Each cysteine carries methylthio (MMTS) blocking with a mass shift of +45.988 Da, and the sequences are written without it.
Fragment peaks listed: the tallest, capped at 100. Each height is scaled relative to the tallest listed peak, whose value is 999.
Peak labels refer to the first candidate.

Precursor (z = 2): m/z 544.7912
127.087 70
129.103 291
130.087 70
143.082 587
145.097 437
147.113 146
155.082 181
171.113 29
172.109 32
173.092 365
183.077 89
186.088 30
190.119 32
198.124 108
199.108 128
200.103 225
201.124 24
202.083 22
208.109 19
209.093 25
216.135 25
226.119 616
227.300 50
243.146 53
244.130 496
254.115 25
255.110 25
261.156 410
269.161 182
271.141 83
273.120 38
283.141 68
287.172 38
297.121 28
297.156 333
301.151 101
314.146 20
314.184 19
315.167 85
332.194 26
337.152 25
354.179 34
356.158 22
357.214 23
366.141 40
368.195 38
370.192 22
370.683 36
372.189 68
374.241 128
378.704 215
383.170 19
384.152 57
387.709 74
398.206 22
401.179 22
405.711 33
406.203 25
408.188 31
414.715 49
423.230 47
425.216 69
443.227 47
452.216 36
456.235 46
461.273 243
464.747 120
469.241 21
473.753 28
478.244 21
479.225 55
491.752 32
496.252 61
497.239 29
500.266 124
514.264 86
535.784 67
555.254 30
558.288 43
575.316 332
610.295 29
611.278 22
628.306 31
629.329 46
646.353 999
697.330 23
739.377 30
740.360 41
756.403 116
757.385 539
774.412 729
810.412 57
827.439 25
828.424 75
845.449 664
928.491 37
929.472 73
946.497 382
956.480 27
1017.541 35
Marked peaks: 147.113 -> y1, 261.156 -> y2, 374.241 -> y3, 461.273 -> y4, 575.316 -> y5, 646.353 -> y6, 774.412 -> y7, 387.709 -> y7²⁺, 845.449 -> y8, 423.230 -> y8²⁺, 946.497 -> y9, 473.753 -> y9²⁺, 1017.541 -> y10, 143.082 -> b2, 244.130 -> b3, 315.167 -> b4, 443.227 -> b5, 514.264 -> b6, 628.306 -> b7, 828.424 -> b9, 129.103 -> y1-H2O, 130.087 -> y1-NH3, 243.146 -> y2-H2O, 357.214 -> y3-NH3, 558.288 -> y5-NH3, 629.329 -> y6-NH3, 756.403 -> y7-H2O, 757.385 -> y7-NH3, 378.704 -> y7-H2O²⁺, 827.439 -> y8-H2O, 414.715 -> y8-NH3²⁺, 928.491 -> y9-H2O, 929.472 -> y9-NH3, 464.747 -> y9-H2O²⁺, 500.266 -> y10-H2O²⁺, 226.119 -> b3-H2O, 297.156 -> b4-H2O, 425.216 -> b5-H2O, 496.252 -> b6-H2O, 497.239 -> b6-NH3, 610.295 -> b7-H2O, 611.278 -> b7-NH3, 697.330 -> b8-H2O, 810.412 -> b9-H2O, 216.135 -> a3, 287.172 -> a4, 535.784 -> parent-H2O²⁺, 145.097 -> int(AT-CO), 155.082 -> int(AT-H2O), 172.109 -> int(AQ-CO), 173.092 -> int(AT), 186.088 -> int(AN), 200.103 -> int(AQ), 201.124 -> int(SL), 202.083 -> int(NS), 255.110 -> int(ANS-H2O), 271.141 -> int(AQA), 273.120 -> int(ANS), 283.141 -> int(TAQ-H2O), 301.151 -> int(TAQ), 314.146 -> int(QAN), 372.189 -> int(ATAQ), 401.179 -> int(QANS)
Rank 1: AATAQANSLNK - highly likely, 90%
Theoretical neutral mass: 1087.5622 Da
Mass error: +5.2 ppm
Backbone bonds with an ion: 10 of 10
Observed mass: 1087.568 Da

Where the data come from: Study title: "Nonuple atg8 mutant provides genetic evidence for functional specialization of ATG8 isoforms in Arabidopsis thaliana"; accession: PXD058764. Source organism: Arabidopsis thaliana. Digestion enzyme: trypsin. Setup: Orbitrap Exploris 480, HCD.